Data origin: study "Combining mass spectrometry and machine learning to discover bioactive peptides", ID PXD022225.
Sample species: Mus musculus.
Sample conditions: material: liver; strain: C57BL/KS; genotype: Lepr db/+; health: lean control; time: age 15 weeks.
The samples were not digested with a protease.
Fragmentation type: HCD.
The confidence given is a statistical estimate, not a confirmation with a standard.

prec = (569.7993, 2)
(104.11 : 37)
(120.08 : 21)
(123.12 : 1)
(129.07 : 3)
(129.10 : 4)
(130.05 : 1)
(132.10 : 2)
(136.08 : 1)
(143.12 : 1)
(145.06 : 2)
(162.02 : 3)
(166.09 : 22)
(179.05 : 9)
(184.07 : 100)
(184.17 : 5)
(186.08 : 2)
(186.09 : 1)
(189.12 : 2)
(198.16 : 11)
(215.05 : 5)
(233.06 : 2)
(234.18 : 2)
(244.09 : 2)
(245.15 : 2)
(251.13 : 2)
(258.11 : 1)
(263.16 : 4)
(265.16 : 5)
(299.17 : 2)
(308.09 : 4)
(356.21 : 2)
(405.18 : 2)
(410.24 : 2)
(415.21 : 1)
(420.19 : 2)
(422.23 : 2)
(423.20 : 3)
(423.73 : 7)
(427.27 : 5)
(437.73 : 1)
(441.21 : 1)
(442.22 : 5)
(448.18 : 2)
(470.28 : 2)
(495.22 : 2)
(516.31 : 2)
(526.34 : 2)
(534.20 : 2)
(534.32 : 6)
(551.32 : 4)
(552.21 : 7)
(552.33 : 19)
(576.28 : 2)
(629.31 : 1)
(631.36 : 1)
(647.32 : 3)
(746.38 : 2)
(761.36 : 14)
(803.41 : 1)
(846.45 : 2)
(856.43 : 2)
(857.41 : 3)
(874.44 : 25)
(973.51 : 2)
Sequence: AGDGFKANLVF
Match probability: 99%
Alternative assignments: -
Molecular formula: C53H79N13O15
Theoretical neutral mass: 1137.5819 Da
Explained intensity: 30%
Backbone bonds with an ion: 8 of 10
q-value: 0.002
Marked peaks: imm F (120.08) | b2 (129.07) | y1 (166.09) | b3 (244.09) | y2 (265.16) | int ANL (299.17) | a5 (420.19) | int KANL (427.27) | b9²⁺ (437.73) | b5 (448.18) | b6 (576.28) | b7-H2O (629.31) | b7 (647.32) | b8 (761.36) | a9 (846.45) | b9-H2O (856.43) | b9-NH3 (857.41) | b9 (874.44) | b10 (973.51)